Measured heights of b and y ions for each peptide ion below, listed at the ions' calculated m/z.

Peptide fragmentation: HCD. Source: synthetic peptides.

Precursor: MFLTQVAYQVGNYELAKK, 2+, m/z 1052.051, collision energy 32
• {147.11, 7} (y1)
• {275.21, 12} (y2)
• {279.12, 66} (b2)
• {346.24, 14} (y3)
• {392.20, 27} (b3)
• {459.33, 15} (y4)
• {493.25, 18} (b4)
• {588.37, 10} (y5)
• {621.31, 14} (b5)
• {692.37, 7} (y12^2+)
• {720.37, 15} (b6)
• {741.90, 2} (y13^2+)
• {751.43, 11} (y6)
• {791.41, 8} (b7)
• {856.45, 9} (y15^2+)
• {865.48, 10} (y7)
• {913.00, 4} (y16^2+)
• {922.50, 54} (y8)
• {954.48, 4} (b8)
• {1021.57, 40} (y9)
• {1082.53, 3} (b9)
• {1149.63, 25} (y10)
• {1181.60, 3} (b10)
• {1312.69, 58} (y11)
• {1383.73, 100} (y12)
• {1482.80, 40} (y13)
• {1610.85, 11} (y14)
• {1711.90, 14} (y15)
• {1824.99, 2} (y16)

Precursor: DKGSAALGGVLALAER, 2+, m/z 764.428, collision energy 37
• {175.12, 25} (y1)
• {244.13, 11} (b2)
• {301.15, 14} (b3)
• {304.16, 3} (y2)
• {375.20, 9} (y3)
• {388.18, 5} (b4)
• {459.22, 5} (b5)
• {488.28, 7} (y4)
• {530.26, 9} (b6)
• {559.32, 11} (y5)
• {643.34, 5} (b7)
• {672.40, 15} (y6)
• {706.91, 3} (y15^2+)
• {771.47, 6} (y7)
• {828.49, 19} (y8)
• {856.45, 1} (b10)
• {885.52, 100} (y9)
• {998.60, 52} (y10)
• {1069.64, 45} (y11)
• {1140.67, 25} (y12)
• {1227.71, 16} (y13)
• {1284.73, 40} (y14)

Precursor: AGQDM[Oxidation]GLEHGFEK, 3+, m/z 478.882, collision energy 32
• {129.07, 100} (b2)
• {147.11, 76} (y1)
• {257.12, 14} (b3)
• {276.16, 24} (y2)
• {309.16, 21} (y5^2+)
• {373.68, 12} (y6^2+)
• {423.22, 19} (y3)
• {458.73, 57} (y8^2+)
• {480.25, 84} (y4)
• {532.25, 55} (y9^2+)
• {589.76, 94} (y10^2+)
• {617.30, 68} (y5)
• {653.79, 7} (y11^2+)
• {682.30, 58} (y12^2+)
• {746.35, 57} (y6)
• {859.43, 30} (y7)
• {916.45, 78} (y8)
• {1063.49, 7} (y9)
• {1178.51, 13} (y10)

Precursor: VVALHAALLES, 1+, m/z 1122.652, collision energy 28
• {199.14, 2} (b2)
• {270.18, 8} (b3)
• {383.27, 5} (b4)
• {520.32, 42} (b5)
• {591.36, 68} (b6)
• {662.40, 98} (b7)
• {740.39, 21} (y7)
• {775.48, 100} (b8)
• {853.48, 4} (y8)
• {888.57, 63} (b9)
• {924.51, 5} (y9)
• {1017.61, 56} (b10)

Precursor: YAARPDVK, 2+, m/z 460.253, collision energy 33
• {147.11, 31} (y1)
• {235.11, 7} (b2)
• {246.18, 38} (y2)
• {306.14, 1} (b3)
• {337.67, 2} (b6^2+)
• {378.72, 2} (y7^2+)
• {458.26, 3} (y4)
• {462.25, 8} (b4)
• {614.36, 1} (y5)
• {674.33, 100} (b6)
• {685.40, 19} (y6)
• {756.44, 23} (y7)
• {773.39, 7} (b7)

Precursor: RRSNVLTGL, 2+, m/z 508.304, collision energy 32
• {132.10, 40} (y1)
• {189.12, 86} (y2)
• {257.65, 34} (b4^2+)
• {290.17, 66} (y3)
• {307.18, 43} (b5^2+)
• {313.21, 12} (b2)
• {363.72, 100} (b6^2+)
• {400.24, 43} (b3)
• {403.26, 9} (y4)
• {414.25, 92} (b7^2+)
• {430.25, 8} (y8^2+)
• {442.76, 83} (b8^2+)
• {514.28, 9} (b4)
• {613.35, 17} (b5)
• {726.44, 23} (b6)
• {859.50, 8} (y8)
• {884.51, 5} (b8)

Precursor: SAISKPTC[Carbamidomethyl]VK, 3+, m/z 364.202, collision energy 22
• {147.11, 2} (y1)
• {159.08, 26} (b2)
• {272.16, 2} (b3)
• {302.66, 3} (y5^2+)
• {366.71, 13} (y6^2+)
• {406.21, 1} (y3)
• {410.22, 31} (y7^2+)
• {466.77, 100} (y8^2+)
• {502.28, 24} (y9^2+)
• {507.26, 2} (y4)
• {604.31, 51} (y5)
• {732.41, 5} (y6)
• {819.44, 10} (y7)

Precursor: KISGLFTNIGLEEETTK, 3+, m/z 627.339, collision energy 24
• {147.11, 2} (y1)
• {242.19, 1} (b2)
• {248.16, 3} (y2)
• {349.21, 4} (y3)
• {368.67, 2} (y6^2+)
• {374.22, 2} (b7^2+)
• {425.21, 7} (y7^2+)
• {431.25, 9} (b8^2+)
• {453.72, 5} (y8^2+)
• {478.25, 5} (y4)
• {487.79, 10} (b9^2+)
• {499.32, 10} (b5)
• {510.27, 7} (y9^2+)
• {516.30, 6} (b10^2+)
• {567.29, 1} (y10^2+)
• {572.84, 3} (b11^2+)
• {607.29, 18} (y5)
• {617.81, 1} (y11^2+)
• {646.39, 11} (b6)
• {691.35, 1} (y12^2+)
• {736.34, 47} (y6)
• {747.44, 6} (b7)
• {819.91, 1} (y15^2+)
• {849.42, 23} (y7)
• {861.48, 56} (b8)
• {906.44, 100} (y8)
• {974.57, 11} (b9)
• {1019.53, 7} (y9)
• {1031.59, 14} (b10)
• {1133.57, 3} (y10)
• {1144.67, 2} (b11)

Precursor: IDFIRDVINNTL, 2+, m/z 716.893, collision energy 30
• {132.10, 7} (y1)
• {229.12, 24} (b2)
• {233.15, 32} (y2)
• {347.19, 3} (y3)
• {376.19, 16} (b3)
• {430.24, 6} (b7^2+)
• {461.24, 4} (y4)
• {486.78, 4} (b8^2+)
• {489.27, 2} (b4)
• {543.80, 9} (b9^2+)
• {574.32, 2} (y5)
• {600.82, 17} (b10^2+)
• {645.37, 10} (b5)
• {651.35, 26} (b11^2+)
• {760.40, 17} (b6)
• {859.47, 59} (b7)
• {972.55, 100} (b8)
• {1057.60, 4} (y9)
• {1086.59, 62} (b9)
• {1200.64, 37} (b10)
• {1204.67, 5} (y10)
• {1301.68, 4} (b11)
• {1319.70, 6} (y11)

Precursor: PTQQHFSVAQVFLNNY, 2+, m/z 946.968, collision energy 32
• {182.08, 55} (y1)
• {199.11, 18} (b2)
• {296.12, 26} (y2)
• {327.17, 18} (b3)
• {410.17, 17} (y3)
• {455.22, 36} (b4)
• {463.23, 20} (b8^2+)
• {498.75, 36} (b9^2+)
• {562.78, 100} (b10^2+)
• {592.28, 52} (b5)
• {612.31, 25} (b11^2+)
• {670.32, 26} (y5)
• {739.35, 48} (b6)
• {826.38, 38} (b7)
• {897.45, 15} (y7)
• {898.44, 16} (y15^2+)
• {925.45, 50} (b8)